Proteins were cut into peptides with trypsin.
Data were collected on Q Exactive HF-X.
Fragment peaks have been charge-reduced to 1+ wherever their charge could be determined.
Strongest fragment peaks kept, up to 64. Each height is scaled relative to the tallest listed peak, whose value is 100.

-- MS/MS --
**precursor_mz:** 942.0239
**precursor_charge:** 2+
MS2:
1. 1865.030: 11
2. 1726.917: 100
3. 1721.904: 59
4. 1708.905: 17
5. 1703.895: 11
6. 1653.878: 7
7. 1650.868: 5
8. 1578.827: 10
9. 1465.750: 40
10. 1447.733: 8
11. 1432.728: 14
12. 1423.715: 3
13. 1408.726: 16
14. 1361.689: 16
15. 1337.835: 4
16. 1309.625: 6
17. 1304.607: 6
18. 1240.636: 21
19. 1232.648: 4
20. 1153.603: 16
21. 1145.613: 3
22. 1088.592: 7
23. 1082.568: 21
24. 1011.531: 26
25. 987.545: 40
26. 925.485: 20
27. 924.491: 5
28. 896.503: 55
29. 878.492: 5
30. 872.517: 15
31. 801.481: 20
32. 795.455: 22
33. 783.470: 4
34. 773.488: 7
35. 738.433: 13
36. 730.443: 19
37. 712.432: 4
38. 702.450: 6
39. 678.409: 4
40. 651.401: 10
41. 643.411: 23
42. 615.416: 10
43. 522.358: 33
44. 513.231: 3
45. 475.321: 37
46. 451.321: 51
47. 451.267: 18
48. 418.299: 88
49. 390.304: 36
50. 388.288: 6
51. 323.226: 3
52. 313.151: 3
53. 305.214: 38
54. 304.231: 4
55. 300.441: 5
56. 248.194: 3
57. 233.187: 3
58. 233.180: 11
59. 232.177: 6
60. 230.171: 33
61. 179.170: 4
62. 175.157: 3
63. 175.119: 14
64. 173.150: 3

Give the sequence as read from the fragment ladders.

Given a precursor m/z of 942.0239 and a charge of 2+, the neutral mass equals 1882.033 Da.

Beginning at water plus a proton (19.018), read the y ions from the C-terminus:
y1 451.321: +432.303 = K(+304.21)
y2 522.358: +71.037 = A
y3 651.401: +129.043 = E
y4 738.433: +87.032 = S
y5 795.455: +57.022 = G
y6 896.503: +101.048 = T
y7 1011.531: +115.028 = D
y8 1082.568: +71.037 = A
y9 1153.603: +71.035 = A
y10 1240.636: +87.033 = S
y12 1408.726: +168.090 = tentatively A + P, order unknown
y13 1465.750: +57.024 = G
Difference between MH+ and the last y ion: 417.29 = L/I with the terminal +304.21

The b ladder begins at 1.007 (a proton) and is read from the N-terminus:
b1 418.299: +417.292 = L/I with the terminal +304.21
b2 475.321: +57.022 = G
b4 643.411: +168.090 = tentatively A + P, order unknown
b5 730.443: +87.032 = S
b6 801.481: +71.038 = A
b7 872.517: +71.036 = A
b8 987.545: +115.028 = D
b9 1088.592: +101.047 = T
b10 1145.613: +57.021 = G
b11 1232.648: +87.035 = S
b12 1361.689: +129.041 = E
b13 1432.728: +71.039 = A
Last b ion to whole peptide (MH+, less water): 432.30 = K(+304.21)

These steps get as far as (+304.21)-LG(168.090 Da)SAADTGSEAK(+304.21), leaving the gaps open. I and L are not distinguished.

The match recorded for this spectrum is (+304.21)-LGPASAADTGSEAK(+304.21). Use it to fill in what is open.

Gap 168.090 -> PA (168.090)
The whole peptide comes to 1882.029 Da, against 1882.033 measured.

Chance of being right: 0.99
Assignments: 305.214: intact tag; 313.151: int(GPAS); 390.304: a1; 418.299: b1; 451.321: y1; 475.321: b2; 513.231: int(PASAAD); 522.358: y2; 615.416: a4; 643.411: b4; 651.401: y3; 702.450: a5; 712.432: b5-H2O; 730.443: b5; 738.433: y4; 773.488: a6; 783.470: b6-H2O; 795.455: y5; 801.481: b6; 872.517: b7; 878.492: y6-H2O; 896.503: y6; 987.545: b8; 1011.531: y7; 1082.568: y8; 1088.592: b9; 1145.613: b10; 1153.603: y9; 1232.648: b11; 1240.636: y10; 1361.689: b12; 1408.726: y12; 1432.728: b13; 1447.733: y13-H2O; 1465.750: y13